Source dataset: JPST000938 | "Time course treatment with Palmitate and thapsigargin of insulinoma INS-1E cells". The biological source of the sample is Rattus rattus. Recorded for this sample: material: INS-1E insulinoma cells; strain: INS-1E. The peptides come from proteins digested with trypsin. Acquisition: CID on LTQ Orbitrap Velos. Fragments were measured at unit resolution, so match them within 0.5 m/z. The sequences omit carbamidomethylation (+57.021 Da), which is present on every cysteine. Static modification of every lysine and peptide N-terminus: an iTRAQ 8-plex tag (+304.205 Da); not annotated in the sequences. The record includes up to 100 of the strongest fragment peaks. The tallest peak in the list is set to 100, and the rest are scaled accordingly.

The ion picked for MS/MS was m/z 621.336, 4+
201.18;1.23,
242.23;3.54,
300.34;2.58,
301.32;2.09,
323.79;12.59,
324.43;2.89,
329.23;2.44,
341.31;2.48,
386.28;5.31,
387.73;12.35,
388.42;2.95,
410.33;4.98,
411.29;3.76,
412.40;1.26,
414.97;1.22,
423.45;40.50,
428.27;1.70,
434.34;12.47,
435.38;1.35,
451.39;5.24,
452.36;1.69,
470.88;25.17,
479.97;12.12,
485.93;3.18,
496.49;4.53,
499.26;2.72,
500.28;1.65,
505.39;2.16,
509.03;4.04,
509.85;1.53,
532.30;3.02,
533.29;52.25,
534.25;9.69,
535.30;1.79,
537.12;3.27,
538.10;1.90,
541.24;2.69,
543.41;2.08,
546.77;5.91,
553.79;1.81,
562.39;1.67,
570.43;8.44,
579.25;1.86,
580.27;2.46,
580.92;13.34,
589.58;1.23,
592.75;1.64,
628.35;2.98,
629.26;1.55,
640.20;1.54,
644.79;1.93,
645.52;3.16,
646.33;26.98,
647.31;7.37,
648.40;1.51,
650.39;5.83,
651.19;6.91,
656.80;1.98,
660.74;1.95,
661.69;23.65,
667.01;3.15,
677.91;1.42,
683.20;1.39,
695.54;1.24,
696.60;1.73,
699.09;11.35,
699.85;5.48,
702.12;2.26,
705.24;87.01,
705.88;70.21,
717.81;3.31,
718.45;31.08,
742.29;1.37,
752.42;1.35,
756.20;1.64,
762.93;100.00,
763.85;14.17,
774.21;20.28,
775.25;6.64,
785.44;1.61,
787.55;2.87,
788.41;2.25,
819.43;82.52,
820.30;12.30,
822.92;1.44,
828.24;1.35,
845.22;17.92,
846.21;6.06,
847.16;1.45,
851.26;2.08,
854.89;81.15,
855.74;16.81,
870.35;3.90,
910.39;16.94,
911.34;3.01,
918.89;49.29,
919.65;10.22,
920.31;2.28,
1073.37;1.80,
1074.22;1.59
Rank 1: EVLQALDPQVDYLRDFTR 99%
PTMs: only the fixed ones; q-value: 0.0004
Assigned peaks: 323.79 [b3++], 387.73 [b4++], 423.45 [y3+ or b5++], 434.34 [b1+], 435.38 [b1+ isotope], 479.97 [b6++], 533.29 [b2+], 534.25 [b2+ isotope], 570.43 [y14+++], 628.35 [b3-H2O+], 629.26 [b3-H2O+ isotope], 646.33 [b3+], 647.31 [b3+ isotope], 705.24 [y11++], 762.93 [y12++], 774.21 [b4+], 775.25 [b4+ isotope], 819.43 [y13++], 845.22 [b5+], 846.21 [b5+ isotope], 854.89 [y14++], 910.39 [y15-NH3++ or y15-H2O++], 918.89 [y15++]